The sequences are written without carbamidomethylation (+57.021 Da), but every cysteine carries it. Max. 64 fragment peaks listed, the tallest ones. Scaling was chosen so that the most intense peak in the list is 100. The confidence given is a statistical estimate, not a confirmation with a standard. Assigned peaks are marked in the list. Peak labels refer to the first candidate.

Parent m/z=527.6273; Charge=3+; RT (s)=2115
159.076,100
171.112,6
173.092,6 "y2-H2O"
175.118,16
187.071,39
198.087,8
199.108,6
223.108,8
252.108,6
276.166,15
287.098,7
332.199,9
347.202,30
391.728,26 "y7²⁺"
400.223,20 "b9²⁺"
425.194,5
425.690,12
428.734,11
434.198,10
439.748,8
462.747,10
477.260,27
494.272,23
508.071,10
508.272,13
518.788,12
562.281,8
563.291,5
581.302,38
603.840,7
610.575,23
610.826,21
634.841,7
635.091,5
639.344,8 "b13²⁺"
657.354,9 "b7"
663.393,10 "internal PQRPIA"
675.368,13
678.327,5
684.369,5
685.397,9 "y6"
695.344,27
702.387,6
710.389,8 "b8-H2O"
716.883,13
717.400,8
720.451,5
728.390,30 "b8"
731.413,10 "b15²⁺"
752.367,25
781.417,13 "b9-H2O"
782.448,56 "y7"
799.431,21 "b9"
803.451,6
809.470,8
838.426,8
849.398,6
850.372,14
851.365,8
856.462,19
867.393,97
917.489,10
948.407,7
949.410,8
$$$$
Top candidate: KPLSSGSAAPQRPIAT [90%]
Molecular formula: C68H117N21O22
Precursor error: -5.1 ppm
Bonds covered: 6 of 15
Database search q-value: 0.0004
Peptide ends: one end was not made by the enzyme
Order taken from the database: K1-S7, Q11-P13, I14-A15

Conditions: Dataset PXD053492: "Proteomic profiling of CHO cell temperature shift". Source species: Cricetulus griseus. Conditions of this sample: strain: CHO-K1 (monoclonal antibody producing); material: cells; medium: SFM-II; treatment: temperature shift to 31 °C. Digestion protease: trypsin. Setup: Orbitrap Eclipse, HCD.